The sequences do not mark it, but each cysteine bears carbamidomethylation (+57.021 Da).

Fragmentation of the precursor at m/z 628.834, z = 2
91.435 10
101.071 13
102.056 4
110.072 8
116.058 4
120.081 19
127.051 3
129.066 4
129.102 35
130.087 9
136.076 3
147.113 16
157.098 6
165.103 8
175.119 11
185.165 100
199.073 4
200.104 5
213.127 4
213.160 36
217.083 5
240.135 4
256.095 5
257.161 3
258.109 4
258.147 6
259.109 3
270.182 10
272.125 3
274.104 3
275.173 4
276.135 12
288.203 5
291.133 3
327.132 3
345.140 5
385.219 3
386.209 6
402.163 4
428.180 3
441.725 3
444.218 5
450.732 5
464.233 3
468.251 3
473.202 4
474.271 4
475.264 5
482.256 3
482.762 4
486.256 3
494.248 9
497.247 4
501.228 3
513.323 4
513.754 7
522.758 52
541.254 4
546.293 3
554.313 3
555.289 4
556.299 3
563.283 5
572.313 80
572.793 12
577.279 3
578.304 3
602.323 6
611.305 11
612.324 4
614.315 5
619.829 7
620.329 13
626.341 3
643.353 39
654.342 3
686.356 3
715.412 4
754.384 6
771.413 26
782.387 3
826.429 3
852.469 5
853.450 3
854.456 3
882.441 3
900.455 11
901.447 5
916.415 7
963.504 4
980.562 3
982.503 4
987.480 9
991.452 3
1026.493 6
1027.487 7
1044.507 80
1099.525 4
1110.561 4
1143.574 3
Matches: {"LVGSEQAPGRDK": "99%"}
Modifications: none
Monoisotopic mass: 1255.6521 Da
Explained intensity: 70%
Protein match: Rab-like protein 6 (Rabl6, Q5U3K5)
Organism: Mus musculus
What each peak is:
m/z 147.113: y1
m/z 475.264: y4
m/z 572.313: y5
m/z 643.353: y6
m/z 771.413: y7
m/z 386.209: y7++
m/z 900.455: y8
m/z 450.732: y8++
m/z 987.480: y9
m/z 494.248: y9++
m/z 1044.507: y10
m/z 522.758: y10++
m/z 1143.574: y11
m/z 213.160: b2
m/z 270.182: b3
m/z 486.256: b5
m/z 614.315: b6
m/z 1110.561: b11
m/z 129.102: y1-H2O
m/z 130.087: y1-NH3
m/z 555.289: y5-NH3
m/z 754.384: y7-NH3
m/z 882.441: y8-H2O
m/z 441.725: y8-H2O++
m/z 1026.493: y10-H2O
m/z 1027.487: y10-NH3
m/z 513.754: y10-H2O++
m/z 563.283: y11-H2O++
m/z 468.251: b5-H2O
m/z 185.165: a2
m/z 619.829: precursor-H2O++
m/z 157.098: int VG
m/z 199.073: int SE-H2O
m/z 200.104: int QA
m/z 217.083: int SE
m/z 256.095: int GSE-H2O
m/z 258.109: int EQ
m/z 274.104: int GSE
m/z 327.132: int SEQ-H2O
m/z 345.140: int SEQ
m/z 402.163: int GSEQ
m/z 101.071: Imm-Q
m/z 102.056: Imm-E

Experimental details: Organism of origin: Mus musculus. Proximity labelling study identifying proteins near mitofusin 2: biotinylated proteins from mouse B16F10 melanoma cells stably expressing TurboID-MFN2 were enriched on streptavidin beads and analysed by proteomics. Sample conditions: strain: B16F10; material: cells; genotype: stable expression of TurboID-MFN2; extract: streptavidin pull-down of biotinylated proteins. Proteolytic enzyme: trypsin. Spectra were acquired by HCD fragmentation; the instrument was Q Exactive.